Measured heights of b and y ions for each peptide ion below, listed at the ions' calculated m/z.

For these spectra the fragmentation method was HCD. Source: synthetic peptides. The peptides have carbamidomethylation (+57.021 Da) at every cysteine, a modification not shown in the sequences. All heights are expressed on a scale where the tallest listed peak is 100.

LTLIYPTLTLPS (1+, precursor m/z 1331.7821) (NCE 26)
203.103 15 <y2>
328.223 48 <b3>
441.307 54 <b4>
604.370 65 <b5>
728.419 100 <y7>
802.471 97 <b7>
891.482 38 <y8>
915.555 52 <b8>
1016.603 71 <b9>
1129.687 65 <b10>

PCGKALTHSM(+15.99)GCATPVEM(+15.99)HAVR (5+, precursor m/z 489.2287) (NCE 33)
175.119 12 <y1>
241.645 3 <y4++>
257.626 2 <b5++>
258.091 10 <b2>
274.187 6 <y2>
315.163 4 <y5++>
318.160 1 <b9+++>
318.832 18 <y8+++>
345.224 11 <y3>
367.172 2 <b10+++>
379.684 9 <y6++>
386.179 4 <b11+++>
429.219 14 <y7++>
433.221 6 <b8++>
439.523 3 <b12+++>
443.207 5 <b4>
476.737 5 <b9++>
477.745 100 <y8++>
482.283 14 <y4>
496.885 8 <b14+++>
514.244 3 <b5>
528.269 7 <y9++>
550.255 4 <b10++>
578.766 17 <b11++>
629.319 9 <y5>
658.781 22 <b12++>
672.313 3 <y12++>
758.361 27 <y6>
857.430 10 <y7>
865.435 2 <b8>
954.483 4 <y8>

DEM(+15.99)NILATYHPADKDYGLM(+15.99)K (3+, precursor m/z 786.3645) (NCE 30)
147.113 6 <y1>
245.077 18 <b2>
294.148 11 <y2>
392.112 25 <b3>
407.232 2 <y3>
464.254 5 <y4>
506.155 23 <b4>
577.282 8 <y10++>
619.239 19 <b5>
627.317 14 <y5>
645.811 9 <y11++>
727.343 3 <y12++>
732.323 3 <b6>
742.344 4 <y6>
777.867 13 <y13++>
813.385 26 <y14++>
869.927 40 <y15++>
870.439 100 <y7>
926.469 7 <y16++>
983.491 7 <y17++>
985.466 4 <y8>
1056.503 3 <y9>
1153.556 28 <y10>
1290.615 6 <y11>

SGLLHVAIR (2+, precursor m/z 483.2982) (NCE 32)
145.061 3 <b2>
175.119 17 <y1>
258.145 49 <b3>
288.203 5 <y2>
298.187 66 <y5++>
354.729 32 <y6++>
359.240 33 <y3>
371.229 3 <b4>
411.271 10 <y7++>
439.782 12 <y8++>
458.309 63 <y4>
508.288 13 <b5>
595.367 100 <y5>
607.356 7 <b6>
678.393 5 <b7>
708.452 35 <y6>
791.477 2 <b8>
821.536 3 <y7>
878.557 1 <y8>

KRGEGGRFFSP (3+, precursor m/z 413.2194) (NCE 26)
116.071 91 <y1>
203.103 15 <y2>
236.137 1 <b4++>
285.203 1 <b2>
371.209 4 <b7++>
444.744 6 <b8++>
471.267 1 <b4>
518.278 41 <b9++>
555.278 2 <y10++>
561.794 100 <b10++>
710.362 1 <y6>
767.383 1 <y7>

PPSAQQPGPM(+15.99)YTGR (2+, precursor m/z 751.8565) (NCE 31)
175.119 3 <y1>
195.113 7 <b2>
232.140 3 <y2>
282.145 9 <b3>
333.188 3 <y3>
353.182 16 <b4>
447.711 7 <y8++>
481.241 22 <b5>
496.251 4 <y4>
609.299 39 <b6>
703.330 43 <y13++>
706.352 6 <b7>
740.340 4 <y6>
763.373 7 <b8>
797.361 7 <y7>
894.414 100 <y8>
1022.472 16 <y9>
1150.531 7 <y10>
1221.568 7 <y11>
1308.600 11 <y12>
1405.653 3 <y13>

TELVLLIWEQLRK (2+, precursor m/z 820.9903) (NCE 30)
231.098 66 <b2>
303.214 10 <y2>
344.182 94 <b3>
443.250 47 <b4>
544.357 16 <y4>
556.334 31 <b5>
599.869 16 <y9++>
649.403 11 <y10++>
669.418 24 <b6>
673.399 29 <y5>
705.945 22 <y11++>
859.478 94 <y6>
972.562 100 <y7>
1085.647 86 <y8>
1198.731 76 <y9>
1297.799 23 <y10>
1410.883 9 <y11>

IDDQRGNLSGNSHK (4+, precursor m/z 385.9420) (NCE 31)
147.113 11 <y1>
229.118 11 <b2>
271.638 7 <y5++>
284.172 23 <y2>
315.154 11 <y6++>
344.145 8 <b3>
371.204 20 <y3>
371.696 2 <y7++>
400.188 13 <b7++>
457.228 10 <y9++>
485.247 15 <y4>
535.279 9 <y10++>
542.268 89 <y5>
599.308 16 <y11++>
629.295 100 <b12++>
629.300 100 <y6>
656.821 3 <y12++>
742.384 8 <y7>
799.369 26 <b7>